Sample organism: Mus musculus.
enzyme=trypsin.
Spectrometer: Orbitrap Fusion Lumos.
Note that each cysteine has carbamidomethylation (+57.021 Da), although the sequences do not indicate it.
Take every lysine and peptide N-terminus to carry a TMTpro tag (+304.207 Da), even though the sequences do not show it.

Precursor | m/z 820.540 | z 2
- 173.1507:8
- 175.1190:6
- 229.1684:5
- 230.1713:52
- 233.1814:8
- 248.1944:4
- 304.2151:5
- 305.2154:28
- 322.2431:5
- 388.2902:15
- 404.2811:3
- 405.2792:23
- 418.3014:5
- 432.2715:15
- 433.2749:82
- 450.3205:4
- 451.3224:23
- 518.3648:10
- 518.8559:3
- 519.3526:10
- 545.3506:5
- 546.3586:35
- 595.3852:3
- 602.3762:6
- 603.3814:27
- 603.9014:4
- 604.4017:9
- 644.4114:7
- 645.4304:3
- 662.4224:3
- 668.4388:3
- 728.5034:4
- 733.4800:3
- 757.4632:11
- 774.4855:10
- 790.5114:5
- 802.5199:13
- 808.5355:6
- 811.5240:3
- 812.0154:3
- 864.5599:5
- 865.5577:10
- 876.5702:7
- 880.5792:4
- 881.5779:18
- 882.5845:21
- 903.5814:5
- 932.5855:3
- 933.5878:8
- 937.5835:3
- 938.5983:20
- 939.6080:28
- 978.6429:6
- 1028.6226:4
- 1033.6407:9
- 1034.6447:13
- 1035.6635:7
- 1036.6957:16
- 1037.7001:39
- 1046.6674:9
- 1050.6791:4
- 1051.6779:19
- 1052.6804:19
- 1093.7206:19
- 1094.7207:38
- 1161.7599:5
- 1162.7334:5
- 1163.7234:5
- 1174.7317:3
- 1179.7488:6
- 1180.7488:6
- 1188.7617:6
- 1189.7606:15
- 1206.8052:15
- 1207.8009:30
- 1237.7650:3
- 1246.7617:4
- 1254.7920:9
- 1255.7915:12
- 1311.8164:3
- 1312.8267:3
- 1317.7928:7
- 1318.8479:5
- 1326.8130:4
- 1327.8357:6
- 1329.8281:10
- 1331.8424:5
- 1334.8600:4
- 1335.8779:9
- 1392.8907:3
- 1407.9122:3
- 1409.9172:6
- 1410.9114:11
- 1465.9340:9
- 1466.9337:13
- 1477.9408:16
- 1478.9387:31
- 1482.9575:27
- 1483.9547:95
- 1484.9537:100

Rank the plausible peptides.
QLGPGKK 0.90

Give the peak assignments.
305.2154 tag ion | 405.2792 a1 | 433.2749 b1 | 451.3224 y1 | 518.3648 a2 | 519.3526 y4++ | 546.3586 b2 | 595.3852 b6++ | 603.3814 b3 | 604.4017 y6++ | 644.4114 internal GPGK | 757.4632 b5 | 1037.7001 y4 | 1094.7207 y5 | 1161.7599 a6 | 1189.7606 b6 | 1207.8009 y6

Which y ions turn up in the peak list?
y1, y4, y5 and y6.

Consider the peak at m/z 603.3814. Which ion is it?
m/z 603.3814 corresponds to b3, i.e. the first 3 residues (QLG), charge 1+.